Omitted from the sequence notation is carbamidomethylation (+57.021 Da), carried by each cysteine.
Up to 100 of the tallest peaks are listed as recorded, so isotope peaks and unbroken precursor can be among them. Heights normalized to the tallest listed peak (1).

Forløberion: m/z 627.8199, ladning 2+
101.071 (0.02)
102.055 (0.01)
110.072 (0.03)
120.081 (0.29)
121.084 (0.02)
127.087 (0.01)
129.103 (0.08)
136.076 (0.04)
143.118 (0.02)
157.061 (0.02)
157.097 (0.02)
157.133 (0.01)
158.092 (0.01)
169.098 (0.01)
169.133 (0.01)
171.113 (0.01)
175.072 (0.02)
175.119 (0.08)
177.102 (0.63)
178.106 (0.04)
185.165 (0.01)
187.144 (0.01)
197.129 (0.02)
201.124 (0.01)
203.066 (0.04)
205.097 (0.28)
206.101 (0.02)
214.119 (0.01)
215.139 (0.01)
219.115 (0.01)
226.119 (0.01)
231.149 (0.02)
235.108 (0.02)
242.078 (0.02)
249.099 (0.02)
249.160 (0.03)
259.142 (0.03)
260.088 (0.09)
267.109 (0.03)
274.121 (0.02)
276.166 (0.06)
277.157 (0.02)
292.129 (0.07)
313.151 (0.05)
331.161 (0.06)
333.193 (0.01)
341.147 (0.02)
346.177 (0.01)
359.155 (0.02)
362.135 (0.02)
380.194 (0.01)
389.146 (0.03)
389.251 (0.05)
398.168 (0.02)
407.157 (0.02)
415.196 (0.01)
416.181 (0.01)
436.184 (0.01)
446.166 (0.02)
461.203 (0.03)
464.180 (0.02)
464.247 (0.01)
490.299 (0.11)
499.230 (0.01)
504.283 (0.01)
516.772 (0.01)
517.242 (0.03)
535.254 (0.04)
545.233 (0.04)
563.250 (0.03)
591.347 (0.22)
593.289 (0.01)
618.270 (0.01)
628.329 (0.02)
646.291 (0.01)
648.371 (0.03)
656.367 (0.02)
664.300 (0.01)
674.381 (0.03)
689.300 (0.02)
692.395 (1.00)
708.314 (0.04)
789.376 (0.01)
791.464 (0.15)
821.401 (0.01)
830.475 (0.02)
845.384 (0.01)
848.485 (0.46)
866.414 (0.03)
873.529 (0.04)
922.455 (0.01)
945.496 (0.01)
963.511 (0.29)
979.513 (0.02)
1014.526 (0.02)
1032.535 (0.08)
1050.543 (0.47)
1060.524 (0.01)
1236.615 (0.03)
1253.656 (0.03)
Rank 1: GFSDGVTTTLTR
P(correct): 0.99
Mods: none; Molecular formula: C53H87N15O20; Calculated mass: 1253.6252 Da; Intensity explained: 83%; Bonds covered: 10 of 11; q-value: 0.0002; Taxon: Enterobacter cloacae; Order not shown by the fragments: G1-F2
Ion assignments: 175.119 [y1] | 276.166 [y2] | 389.251 [y3] | 490.299 [y4] | 591.347 [y5] | 692.395 [y6] | 791.464 [y7] | 848.485 [y8] | 963.511 [y9] | 1050.543 [y10] | 205.097 [b2] | 292.129 [b3] | 407.157 [b4] | 464.180 [b5] | 563.250 [b6] | 664.300 [b7] | 158.092 [y1-NH3] | 259.142 [y2-NH3] | 674.381 [y6-H2O] | 830.475 [y8-H2O] | 945.496 [y9-H2O] | 1032.535 [y10-H2O] | 516.772 [y10-H2O++] | 274.121 [b3-H2O] | 389.146 [b4-H2O] | 446.166 [b5-H2O] | 545.233 [b6-H2O] | 646.291 [b7-H2O] | 177.102 [a2] | 436.184 [a5] | 535.254 [a6] | 129.103 [int GV-CO] | 157.097 [int GV] | 175.072 [int SD-CO] | 187.144 [int TL-CO] | 197.129 [int TL-H2O] | 201.124 [int VT] | 203.066 [int SD] | 215.139 [int TL] | 235.108 [int FS] | 242.078 [int SDG-H2O] | 260.088 [int SDG] | 359.155 [int SDGV] | 120.081 [immonium F] | 121.084 [immonium F M+1] | 178.106 [a2 M+1] | 206.101 [b2 M+1]

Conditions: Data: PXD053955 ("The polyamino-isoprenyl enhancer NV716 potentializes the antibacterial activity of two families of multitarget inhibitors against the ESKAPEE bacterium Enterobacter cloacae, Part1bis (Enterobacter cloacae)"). Taxon: Enterobacter cloacae. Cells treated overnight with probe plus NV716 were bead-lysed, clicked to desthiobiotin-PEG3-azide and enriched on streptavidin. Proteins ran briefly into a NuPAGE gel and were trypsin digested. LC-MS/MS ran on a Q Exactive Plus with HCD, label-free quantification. Recorded for this sample: strain: ATCC 23355; material: cell lysate; extract: streptavidin enrichment of click-labelled proteins. The digest was prepared with trypsin. Mass spectrometer: Q Exactive Plus. Fragment m/z values are singly charged equivalents where a charge could be assigned, and as recorded otherwise.